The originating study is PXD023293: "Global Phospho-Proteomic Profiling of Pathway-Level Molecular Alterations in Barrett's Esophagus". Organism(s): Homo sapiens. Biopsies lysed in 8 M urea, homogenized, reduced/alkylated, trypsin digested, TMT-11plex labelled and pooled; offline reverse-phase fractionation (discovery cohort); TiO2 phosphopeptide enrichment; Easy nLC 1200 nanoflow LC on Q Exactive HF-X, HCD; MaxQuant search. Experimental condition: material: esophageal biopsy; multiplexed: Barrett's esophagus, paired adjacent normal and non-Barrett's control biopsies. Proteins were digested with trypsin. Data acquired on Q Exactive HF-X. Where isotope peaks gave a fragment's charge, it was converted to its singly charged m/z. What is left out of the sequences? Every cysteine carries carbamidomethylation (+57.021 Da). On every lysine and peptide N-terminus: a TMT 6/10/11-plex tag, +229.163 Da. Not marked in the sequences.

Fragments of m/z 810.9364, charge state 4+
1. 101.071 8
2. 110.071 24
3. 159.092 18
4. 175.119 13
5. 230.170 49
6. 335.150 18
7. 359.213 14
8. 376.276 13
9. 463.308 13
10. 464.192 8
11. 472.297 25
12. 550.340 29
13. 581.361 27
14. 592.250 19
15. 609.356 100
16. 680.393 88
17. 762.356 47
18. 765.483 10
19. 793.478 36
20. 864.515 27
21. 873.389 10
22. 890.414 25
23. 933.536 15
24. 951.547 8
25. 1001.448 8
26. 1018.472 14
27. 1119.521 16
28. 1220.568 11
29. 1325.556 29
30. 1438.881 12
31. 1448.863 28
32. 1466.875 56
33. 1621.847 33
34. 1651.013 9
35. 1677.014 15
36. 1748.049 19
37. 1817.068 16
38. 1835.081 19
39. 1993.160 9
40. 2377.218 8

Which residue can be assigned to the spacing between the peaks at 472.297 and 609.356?
Difference 137.059, in line with histidine (H) (residue mass 137.059).

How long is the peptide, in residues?
25 residues.

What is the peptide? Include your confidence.
EIHALASASKPLASWTTQQGIQECR
Conf.: 0.99

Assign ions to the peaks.
m/z 609.356: b3
m/z 680.393: b4
m/z 1466.875: b10
m/z 230.170: intact tag
m/z 762.356: y6
m/z 793.478: b5
m/z 1448.863: b10-H2O
m/z 581.361: a3
m/z 864.515: b6
m/z 890.414: y7
m/z 472.297: b2
m/z 110.071: immonium H
m/z 1748.049: b13
m/z 592.250: y4
m/z 1835.081: b14
m/z 159.092: immonium W
m/z 335.150: y2
m/z 1817.068: b14-H2O
m/z 1119.521: y9
m/z 933.536: b7-H2O
m/z 1677.014: b12
m/z 1018.472: y8
m/z 359.213: b1
m/z 175.119: y1
m/z 1438.881: a10
m/z 1220.568: y10
m/z 765.483: a5
m/z 873.389: y7-NH3
m/z 2377.218: y19
m/z 1001.448: y8-NH3
m/z 101.071: immonium Q
m/z 951.547: b7
m/z 464.192: y3

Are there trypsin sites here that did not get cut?
Count: 0.

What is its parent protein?
Peroxisomal acyl-coenzyme A oxidase 3 (ACOX3, O15254), residues 399 to 423.

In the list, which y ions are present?
y1, y2, y3, y4, y6, y7, y8, y9, y10 and y19.